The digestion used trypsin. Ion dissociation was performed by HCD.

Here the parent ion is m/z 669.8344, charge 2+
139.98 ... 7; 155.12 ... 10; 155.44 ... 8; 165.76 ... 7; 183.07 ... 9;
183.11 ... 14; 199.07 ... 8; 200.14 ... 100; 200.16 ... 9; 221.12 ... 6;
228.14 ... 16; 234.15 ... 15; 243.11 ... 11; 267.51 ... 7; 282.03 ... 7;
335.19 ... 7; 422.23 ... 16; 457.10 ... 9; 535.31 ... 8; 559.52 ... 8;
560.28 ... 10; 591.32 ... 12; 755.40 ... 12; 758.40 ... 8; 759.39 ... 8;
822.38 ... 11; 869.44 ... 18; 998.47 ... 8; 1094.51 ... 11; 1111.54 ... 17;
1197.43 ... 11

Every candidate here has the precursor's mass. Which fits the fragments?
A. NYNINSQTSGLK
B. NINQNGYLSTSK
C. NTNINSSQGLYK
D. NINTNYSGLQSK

NINQNGYLSTSK, candidate B.

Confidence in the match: near certain
Ion assignments: 200.14 a2+, 228.14 b2+, 234.15 y2+, 243.11 internal NQ, 422.23 y4+, 535.31 y5+, 755.40 y7+, 869.44 y8+, 1094.51 y10-NH3+, 1111.54 y10+